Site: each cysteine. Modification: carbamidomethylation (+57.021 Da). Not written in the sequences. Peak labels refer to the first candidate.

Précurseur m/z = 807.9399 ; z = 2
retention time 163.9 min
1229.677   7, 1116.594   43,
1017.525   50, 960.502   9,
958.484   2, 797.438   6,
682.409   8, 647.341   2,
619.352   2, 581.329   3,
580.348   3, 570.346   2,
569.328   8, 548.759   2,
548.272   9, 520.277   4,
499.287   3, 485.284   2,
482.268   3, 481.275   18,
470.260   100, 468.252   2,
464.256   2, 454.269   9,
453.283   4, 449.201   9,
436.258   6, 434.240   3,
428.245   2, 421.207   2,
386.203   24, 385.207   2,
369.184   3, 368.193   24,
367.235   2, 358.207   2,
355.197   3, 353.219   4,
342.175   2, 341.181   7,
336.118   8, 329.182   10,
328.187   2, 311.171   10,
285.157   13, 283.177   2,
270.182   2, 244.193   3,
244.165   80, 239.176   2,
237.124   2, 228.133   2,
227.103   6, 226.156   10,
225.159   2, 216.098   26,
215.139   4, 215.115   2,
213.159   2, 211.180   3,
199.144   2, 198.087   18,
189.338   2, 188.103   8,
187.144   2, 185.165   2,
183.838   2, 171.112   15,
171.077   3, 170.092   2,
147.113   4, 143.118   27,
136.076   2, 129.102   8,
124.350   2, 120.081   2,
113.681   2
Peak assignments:
147.11 y1
244.17 y2
470.26 y4
569.33 y5
682.41 y6
797.44 y7
960.50 y8
1017.53 y9
1116.59 y10
1229.68 y11
171.11 b2
285.16 b3
386.20 b4
499.29 b5
129.10 y1-H2O
226.16 y2-H2O
355.20 y3-H2O
368.19 b4-H2O
481.28 b5-H2O
580.35 b6-H2O
581.33 b6-NH3
143.12 a2
358.21 a4
185.17 LV-CO internal
187.14 TL-CO internal
188.10 NT-CO internal
198.09 NT-H2O internal
213.16 LV internal
215.14 TL internal
216.10 NT internal
227.10 PE internal
228.13 IN internal
270.18 LVG internal
311.17 INT-H2O internal
328.19 DLV internal
329.18 INT internal
336.12 GYD internal
449.20 GYDL internal
136.08 Imm-Y
Candidate: GINTLVGYDLVPEPK - near certain, 99%
Modified residues: none
Backbone bonds with an ion: 12 of 14
Precursor neutral mass: 1613.865 Da
Order taken from the database: G1-I2, P12-E13

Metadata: Taxonomy: Taeniopygia guttata. Conditions of this sample: run type: fraction series; extract: RIPA buffer protein extract, SDS-PAGE in-gel tryptic digest. Digestion of the proteins employed trypsin. Mass spectrometer Q Exactive, fragmentation HCD.